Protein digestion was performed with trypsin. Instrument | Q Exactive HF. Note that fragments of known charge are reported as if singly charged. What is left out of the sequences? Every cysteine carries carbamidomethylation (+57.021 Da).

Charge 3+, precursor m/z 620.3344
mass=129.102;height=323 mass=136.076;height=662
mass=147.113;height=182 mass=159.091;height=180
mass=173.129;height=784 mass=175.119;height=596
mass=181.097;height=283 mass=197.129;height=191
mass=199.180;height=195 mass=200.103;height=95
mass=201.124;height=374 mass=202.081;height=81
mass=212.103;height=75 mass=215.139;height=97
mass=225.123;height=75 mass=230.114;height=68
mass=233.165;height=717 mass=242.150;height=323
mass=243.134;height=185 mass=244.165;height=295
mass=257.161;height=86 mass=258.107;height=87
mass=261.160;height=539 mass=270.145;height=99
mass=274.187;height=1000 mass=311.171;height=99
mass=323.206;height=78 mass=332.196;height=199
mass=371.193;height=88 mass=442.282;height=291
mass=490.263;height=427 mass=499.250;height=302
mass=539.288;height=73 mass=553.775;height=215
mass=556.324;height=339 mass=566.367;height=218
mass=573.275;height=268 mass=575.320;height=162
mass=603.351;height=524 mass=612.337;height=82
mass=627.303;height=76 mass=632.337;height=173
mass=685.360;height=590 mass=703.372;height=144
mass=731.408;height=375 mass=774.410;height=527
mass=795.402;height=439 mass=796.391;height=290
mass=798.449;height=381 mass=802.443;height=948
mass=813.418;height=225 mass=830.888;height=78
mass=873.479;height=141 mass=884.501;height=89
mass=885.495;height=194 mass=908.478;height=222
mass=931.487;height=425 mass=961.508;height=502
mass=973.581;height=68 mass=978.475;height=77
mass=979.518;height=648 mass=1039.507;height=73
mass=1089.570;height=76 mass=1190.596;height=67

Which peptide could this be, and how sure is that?
TVLGGGLATQYIENPAVR
Confidence in the match: fairly confident

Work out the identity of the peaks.
* 136.076 = immonium Y
* 173.129 = a2
* 175.119 = y1
* 201.124 = b2
* 242.150 = internal GLA
* 257.161 = y2-NH3
* 274.187 = y2
* 442.282 = y4
* 539.288 = y5-NH3
* 556.324 = y5
* 685.360 = y6
* 798.449 = y7
* 961.508 = y8
* 1089.570 = y9
* 1190.596 = y10

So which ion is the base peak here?
Peak m/z 274.187 -> y2: the last 2 residues (VR), charge 1+.